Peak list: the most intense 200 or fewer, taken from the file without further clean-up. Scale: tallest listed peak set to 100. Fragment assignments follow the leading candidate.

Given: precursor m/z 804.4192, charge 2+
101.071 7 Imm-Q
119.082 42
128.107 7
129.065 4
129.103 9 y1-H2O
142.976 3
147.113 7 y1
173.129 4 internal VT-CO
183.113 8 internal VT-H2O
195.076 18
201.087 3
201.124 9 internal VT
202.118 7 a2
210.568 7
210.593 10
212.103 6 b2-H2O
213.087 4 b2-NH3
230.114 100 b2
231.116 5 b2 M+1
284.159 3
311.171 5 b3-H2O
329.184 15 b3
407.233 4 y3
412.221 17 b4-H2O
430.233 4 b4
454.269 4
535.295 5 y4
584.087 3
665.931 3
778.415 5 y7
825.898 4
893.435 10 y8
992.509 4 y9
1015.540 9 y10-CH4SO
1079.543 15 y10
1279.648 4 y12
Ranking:
1) TQVTVSVN(deam)GSVQM(ox)LK [99%]
PTMs: deamidation on N8 and oxidation on M13
Mass error: +0.1 ppm
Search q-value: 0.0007
Order not shown by the fragments: T1-Q2, G9-V11, M13-L14

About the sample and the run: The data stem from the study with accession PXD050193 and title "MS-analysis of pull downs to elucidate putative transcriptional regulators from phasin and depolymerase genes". Derived from Cupriavidus necator H16. Conditions of this sample: strain: Re2058/pCB113 (derived from H16); material: promoter pull-down eluate from crude protein extract; medium: mineral salts medium with canola oil and urea; treatment: promoter DNA pull-down. The protein sample was treated with trypsin for digestion. MS used: Q Exactive HF. Note that fragments of known charge are reported as if singly charged.